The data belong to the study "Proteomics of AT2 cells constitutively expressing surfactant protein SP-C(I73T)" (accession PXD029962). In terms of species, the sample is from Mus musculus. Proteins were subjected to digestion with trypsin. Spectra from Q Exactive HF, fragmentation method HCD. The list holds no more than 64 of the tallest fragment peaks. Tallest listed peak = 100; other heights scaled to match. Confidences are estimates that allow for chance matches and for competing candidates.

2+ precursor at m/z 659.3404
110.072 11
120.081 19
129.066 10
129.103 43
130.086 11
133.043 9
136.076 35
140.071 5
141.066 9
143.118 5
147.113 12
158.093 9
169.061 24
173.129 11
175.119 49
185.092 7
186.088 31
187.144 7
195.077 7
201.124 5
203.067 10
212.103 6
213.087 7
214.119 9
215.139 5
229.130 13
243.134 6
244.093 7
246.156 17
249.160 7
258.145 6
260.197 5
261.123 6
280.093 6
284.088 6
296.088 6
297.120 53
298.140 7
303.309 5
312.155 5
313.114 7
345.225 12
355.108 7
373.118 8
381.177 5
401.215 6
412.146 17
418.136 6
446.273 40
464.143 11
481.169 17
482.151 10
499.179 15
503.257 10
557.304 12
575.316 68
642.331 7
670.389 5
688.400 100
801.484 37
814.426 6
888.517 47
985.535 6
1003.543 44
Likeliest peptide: EGQDSLLETVAR
Estimated probability: 0.99
Not ruled out: none found
PTMs: none
Elemental formula: C54H92N16O22
Precursor mass error: +6.9 ppm
Explained intensity: 63%
Bonds covered: 9 of 11
Protein match: Pendrin (Slc26a4, Q9R155)
Protein positions: 737-748
Protein's organism: Mus musculus
Observed mass: 1316.666 Da
Order not shown by the fragments: E1-Q3
Peak assignments:
m/z 158.093: y1-NH3
m/z 169.061: b2-H2O
m/z 173.129: int. SL-CO
m/z 175.119: y1
m/z 186.088: int. GQ
m/z 201.124: int. SL
m/z 203.067: int. DS
m/z 215.139: int. LE-CO
m/z 229.130: y2-NH3
m/z 243.134: int. LE
m/z 244.093: int. QD
m/z 246.156: y2
m/z 297.120: b3-H2O
m/z 345.225: y3
m/z 412.146: b4-H2O
m/z 446.273: y4
m/z 499.179: b5-H2O
m/z 557.304: y5-H2O
m/z 575.316: y5
m/z 670.389: y6-H2O
m/z 688.400: y6
m/z 801.484: y7
m/z 888.517: y8
m/z 985.535: y9-H2O
m/z 1003.543: y9